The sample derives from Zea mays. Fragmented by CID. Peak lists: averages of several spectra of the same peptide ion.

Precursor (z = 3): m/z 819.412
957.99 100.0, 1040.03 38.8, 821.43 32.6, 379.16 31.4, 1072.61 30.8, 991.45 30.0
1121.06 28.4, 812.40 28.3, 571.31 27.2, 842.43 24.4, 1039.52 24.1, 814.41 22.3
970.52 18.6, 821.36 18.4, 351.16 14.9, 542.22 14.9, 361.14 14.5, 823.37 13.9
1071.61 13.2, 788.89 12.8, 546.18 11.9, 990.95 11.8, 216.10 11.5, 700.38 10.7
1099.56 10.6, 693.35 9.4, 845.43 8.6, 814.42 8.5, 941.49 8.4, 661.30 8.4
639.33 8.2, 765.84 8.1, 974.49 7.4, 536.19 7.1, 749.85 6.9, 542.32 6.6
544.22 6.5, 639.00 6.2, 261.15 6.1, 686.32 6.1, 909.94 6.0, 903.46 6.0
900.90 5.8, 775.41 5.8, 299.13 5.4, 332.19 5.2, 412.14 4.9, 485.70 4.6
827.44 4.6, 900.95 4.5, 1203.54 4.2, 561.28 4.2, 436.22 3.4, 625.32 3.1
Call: NTYYPQLGEHLAQVGVDPNVNK
Estimated confidence: 90%
Other candidates: none close
PTMs: none
Bond coverage: 10 of 21
Stretches of unproven order: N1-T2, P5-Q6, G8-H10, L11-Q13, G15-D17, P18-V20, N21-K22
Interpreted peaks:
| m/z | ion |
|---|---|
| 216.10 | b2 |
| 261.15 | y2 |
| 351.16 | a3 |
| 361.14 | b3-H2O |
| 379.16 | b3 |
| 542.22 | b4 |
| 571.31 | y5 |
| 693.35 | y19³⁺ |
| 749.85 | b13-NH3²⁺ |
| 788.89 | y15²⁺ |
| 842.43 | y8 |
| 845.43 | y16²⁺ |
| 900.95 | y17-NH3²⁺ |
| 941.49 | y9 |
| 957.99 | y18²⁺ |
| 1039.52 | y19²⁺ |
| 1040.03 | y19²⁺ isotope |
| 1121.06 | y20²⁺ |
| 1203.54 | b10 |